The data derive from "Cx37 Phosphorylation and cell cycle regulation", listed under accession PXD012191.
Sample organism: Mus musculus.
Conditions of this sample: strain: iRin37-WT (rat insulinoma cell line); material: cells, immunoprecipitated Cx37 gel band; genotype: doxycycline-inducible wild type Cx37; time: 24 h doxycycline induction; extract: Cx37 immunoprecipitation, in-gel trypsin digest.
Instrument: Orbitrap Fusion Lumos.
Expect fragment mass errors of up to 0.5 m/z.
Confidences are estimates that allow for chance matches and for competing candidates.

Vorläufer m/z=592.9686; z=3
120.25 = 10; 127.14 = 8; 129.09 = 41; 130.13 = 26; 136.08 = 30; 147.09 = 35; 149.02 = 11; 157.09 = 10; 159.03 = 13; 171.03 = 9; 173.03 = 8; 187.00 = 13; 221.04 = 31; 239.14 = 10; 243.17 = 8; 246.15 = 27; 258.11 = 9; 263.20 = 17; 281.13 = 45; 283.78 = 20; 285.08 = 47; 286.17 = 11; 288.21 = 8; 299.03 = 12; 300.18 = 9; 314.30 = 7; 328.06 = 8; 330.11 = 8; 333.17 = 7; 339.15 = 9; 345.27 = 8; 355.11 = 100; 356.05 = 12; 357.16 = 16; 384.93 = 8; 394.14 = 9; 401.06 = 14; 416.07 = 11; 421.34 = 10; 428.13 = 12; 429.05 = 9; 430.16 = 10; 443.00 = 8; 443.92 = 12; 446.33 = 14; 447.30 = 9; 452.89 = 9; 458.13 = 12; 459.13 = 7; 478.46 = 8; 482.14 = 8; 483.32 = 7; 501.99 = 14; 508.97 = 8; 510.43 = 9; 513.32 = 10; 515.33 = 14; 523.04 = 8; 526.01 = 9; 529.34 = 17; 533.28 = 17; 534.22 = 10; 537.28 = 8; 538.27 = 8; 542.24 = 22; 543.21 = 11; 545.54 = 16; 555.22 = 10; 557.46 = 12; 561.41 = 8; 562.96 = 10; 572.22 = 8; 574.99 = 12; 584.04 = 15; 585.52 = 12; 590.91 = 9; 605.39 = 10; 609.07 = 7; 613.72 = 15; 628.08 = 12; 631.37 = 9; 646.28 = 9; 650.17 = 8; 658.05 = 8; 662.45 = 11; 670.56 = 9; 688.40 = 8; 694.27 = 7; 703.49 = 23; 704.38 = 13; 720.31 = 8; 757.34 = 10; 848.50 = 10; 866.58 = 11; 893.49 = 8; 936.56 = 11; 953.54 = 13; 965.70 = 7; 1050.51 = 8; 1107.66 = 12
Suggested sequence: (ac)-THFNKGPSYGLSAEVK (probable, 90%) / THFNK(ac)GPSYGLSAEVK (unlikely, 5%)
Chemical formula: C80H121N21O25
Calculated mass: 1775.8842 Da
Error: -0.2 ppm
Explained intensity: 27%
Backbone bonds with an ion: 12 of 15
Taxon: Mus musculus
Annotated peaks under the best match: 129.09 y1-H2O | 136.08 immonium Y | 147.09 y1 | 246.15 y2 | 281.13 b2 | 428.13 b3 | 446.33 y4 | 515.33 y5-H2O | 526.01 y10²⁺ | 533.28 y5 | 542.24 b4 | 543.21 b4 M+1 | 646.28 y6 | 703.49 y7 | 704.38 y7 M+1 | 893.49 b8-H2O | 953.54 y9 | 1050.51 y10 | 1107.66 y11